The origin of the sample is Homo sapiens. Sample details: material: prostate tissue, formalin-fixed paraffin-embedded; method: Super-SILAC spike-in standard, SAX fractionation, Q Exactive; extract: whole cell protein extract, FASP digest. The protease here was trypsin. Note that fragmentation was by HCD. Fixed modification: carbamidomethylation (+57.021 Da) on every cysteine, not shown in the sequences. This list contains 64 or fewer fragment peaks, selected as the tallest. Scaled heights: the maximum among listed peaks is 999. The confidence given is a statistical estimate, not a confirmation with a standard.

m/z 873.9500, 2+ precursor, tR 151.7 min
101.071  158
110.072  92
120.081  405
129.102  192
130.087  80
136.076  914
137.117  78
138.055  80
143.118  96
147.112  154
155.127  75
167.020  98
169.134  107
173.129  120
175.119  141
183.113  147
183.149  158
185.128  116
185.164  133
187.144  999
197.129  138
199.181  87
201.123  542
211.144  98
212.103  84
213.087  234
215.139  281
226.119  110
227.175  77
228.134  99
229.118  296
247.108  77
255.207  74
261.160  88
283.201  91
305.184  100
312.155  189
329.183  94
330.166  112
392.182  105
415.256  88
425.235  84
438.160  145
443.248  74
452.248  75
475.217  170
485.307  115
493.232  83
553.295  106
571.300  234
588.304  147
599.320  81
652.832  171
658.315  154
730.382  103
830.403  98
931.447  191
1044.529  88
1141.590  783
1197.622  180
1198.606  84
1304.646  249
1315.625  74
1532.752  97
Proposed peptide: TIN[Deamidated]LYPLTNYTFGTK
How sure: very strong
Modified residues: deamidation on N3
Chemical formula: C82H123N17O25
Theoretical neutral mass: 1745.8876 Da
Precursor mass error: -1.2 ppm
Cleavages seen: 11 of 14
Protein: Cleavage and polyadenylation specificity factor subunit 5 (NUDT21, O43809)
Location: 36-50
Organism: Homo sapiens
Observed mass: 1745.885 Da
Residues whose order the peaks leave open: T1-I2, N9-Y10, G13-T14
Fragment assignments: 120.081 [imm(F)], 129.102 [y1-H2O], 130.087 [y1-NH3], 136.076 [imm(Y)], 147.112 [y1], 183.149 [PL-CO internal], 187.144 [a2], 197.129 [b2-H2O], 201.123 [IN[Deamidated]-CO internal], 211.144 [PL internal], 215.139 [b2], 229.118 [IN[Deamidated] internal], 305.184 [y3], 312.155 [b3-H2O], 329.183 [LTN internal], 330.166 [b3], 392.182 [N[Deamidated]LY internal], 415.256 [a4], 425.235 [b4-H2O], 443.248 [b4], 452.248 [y4], 553.295 [y5], 571.300 [y10 2+], 588.304 [b5-H2O], 652.832 [y11 2+], 830.403 [y7], 931.447 [y8], 1044.529 [y9], 1141.590 [y10], 1304.646 [y11], 1532.752 [y13]